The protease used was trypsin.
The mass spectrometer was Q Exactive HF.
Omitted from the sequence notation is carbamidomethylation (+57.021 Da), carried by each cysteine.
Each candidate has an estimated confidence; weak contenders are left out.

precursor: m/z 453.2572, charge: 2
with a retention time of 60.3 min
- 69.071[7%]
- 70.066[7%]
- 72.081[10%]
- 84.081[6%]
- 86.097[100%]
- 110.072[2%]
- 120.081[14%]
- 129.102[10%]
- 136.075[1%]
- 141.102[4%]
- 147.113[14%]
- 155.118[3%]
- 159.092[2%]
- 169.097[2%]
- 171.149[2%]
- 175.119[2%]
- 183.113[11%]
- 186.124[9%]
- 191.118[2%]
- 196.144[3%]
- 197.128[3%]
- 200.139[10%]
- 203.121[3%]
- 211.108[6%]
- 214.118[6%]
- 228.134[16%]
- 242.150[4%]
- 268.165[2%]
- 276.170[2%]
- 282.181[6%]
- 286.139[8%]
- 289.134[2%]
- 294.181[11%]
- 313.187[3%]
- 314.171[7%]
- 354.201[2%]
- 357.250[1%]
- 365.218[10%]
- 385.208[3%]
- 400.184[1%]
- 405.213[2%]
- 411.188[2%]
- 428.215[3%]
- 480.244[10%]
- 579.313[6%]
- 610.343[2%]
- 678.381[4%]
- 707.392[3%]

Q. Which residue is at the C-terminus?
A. K, lysine.

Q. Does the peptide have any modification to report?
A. Modifications to report: none.

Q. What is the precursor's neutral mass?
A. 904.500 Da = 2 × (m/z − 1.00728).

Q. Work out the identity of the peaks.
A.
y1: 147.113
y2: 294.181
y3: 365.218
y4: 480.244
y5: 579.313
y6: 678.381
b2: 228.134
y1-H2O: 129.102
y2-H2O: 276.170
b2-NH3: 211.108
a2: 200.139
internal NV-CO: 186.124
internal NV: 214.118
internal VDA: 286.139
internal NVV: 313.187
internal VVD: 314.171
internal VVDA: 385.208
internal NVVD: 428.215
imm V: 72.081
imm K-NH3: 84.081
imm L/I: 86.097
imm F: 120.081

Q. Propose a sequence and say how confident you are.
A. {"INVVDAFK": 0.99}